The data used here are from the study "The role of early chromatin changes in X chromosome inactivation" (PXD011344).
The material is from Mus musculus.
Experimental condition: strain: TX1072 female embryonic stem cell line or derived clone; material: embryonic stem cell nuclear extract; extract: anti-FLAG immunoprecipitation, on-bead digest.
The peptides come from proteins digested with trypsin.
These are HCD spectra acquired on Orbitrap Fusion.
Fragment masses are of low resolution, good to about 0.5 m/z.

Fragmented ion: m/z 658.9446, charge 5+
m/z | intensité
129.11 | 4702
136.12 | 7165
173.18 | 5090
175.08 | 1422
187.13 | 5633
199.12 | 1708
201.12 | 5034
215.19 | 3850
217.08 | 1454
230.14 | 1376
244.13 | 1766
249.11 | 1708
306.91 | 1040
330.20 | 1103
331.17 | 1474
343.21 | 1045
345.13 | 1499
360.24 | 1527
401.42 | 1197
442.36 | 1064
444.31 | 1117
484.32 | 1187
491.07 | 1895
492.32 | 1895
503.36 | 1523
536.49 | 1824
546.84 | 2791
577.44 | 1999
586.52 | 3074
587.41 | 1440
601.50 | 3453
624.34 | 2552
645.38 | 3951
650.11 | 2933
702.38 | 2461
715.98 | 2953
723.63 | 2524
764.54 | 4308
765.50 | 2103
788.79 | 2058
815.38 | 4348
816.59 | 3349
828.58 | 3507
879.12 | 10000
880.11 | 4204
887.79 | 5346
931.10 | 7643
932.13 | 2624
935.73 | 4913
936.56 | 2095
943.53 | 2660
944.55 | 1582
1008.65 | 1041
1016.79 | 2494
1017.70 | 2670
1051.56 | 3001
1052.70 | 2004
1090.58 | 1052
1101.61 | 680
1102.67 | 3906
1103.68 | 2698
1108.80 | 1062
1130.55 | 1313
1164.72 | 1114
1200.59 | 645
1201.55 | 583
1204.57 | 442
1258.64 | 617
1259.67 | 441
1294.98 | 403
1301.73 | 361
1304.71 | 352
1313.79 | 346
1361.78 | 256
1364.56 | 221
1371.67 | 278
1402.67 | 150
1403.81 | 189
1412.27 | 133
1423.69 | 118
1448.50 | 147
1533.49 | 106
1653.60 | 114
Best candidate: LSIMKEILSDQYLTQDVLEKSDHLMAAAK
Estimated confidence: 99%
Alternatives: -
Elemental formula: C144H240N36O47S2 | Precursor error: -2.2 ppm | Intensity explained: 45% | Bond coverage: 15 of 28 | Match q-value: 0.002 | Protein match: Spindle and centriole-associated protein 1 (Spice1, Q8C804) | Residues: 91-119 | Precursor neutral mass: 3289.687 Da | Residues the ladder does not order: L1-S2, I3-E6, L8-D10, D16-V17, S21-L24, A26-K29
Matched peaks: {"y16++": 879.12, "b16-H2O++": 931.10, "imm(Y)": 136.12, "a2": 173.18, "b2": 201.12, "y17++": 935.73, "y1-H2O": 129.11, "b7": 815.38, "y14++": 764.54, "y15++": 828.58, "y16+++": 586.52, "y9": 943.53, "y17+++": 624.34, "b6": 702.38, "y5": 491.07, "y10++": 536.49, "y9 isotope": 944.55, "y4": 360.24, "b10": 1130.55, "y4-NH3": 343.21, "b19-H2O++": 1101.61, "y11": 1200.59, "b11": 1258.64, "y11 isotope": 1201.55, "b11 isotope": 1259.67, "y23++": 1294.98, "y12": 1313.79}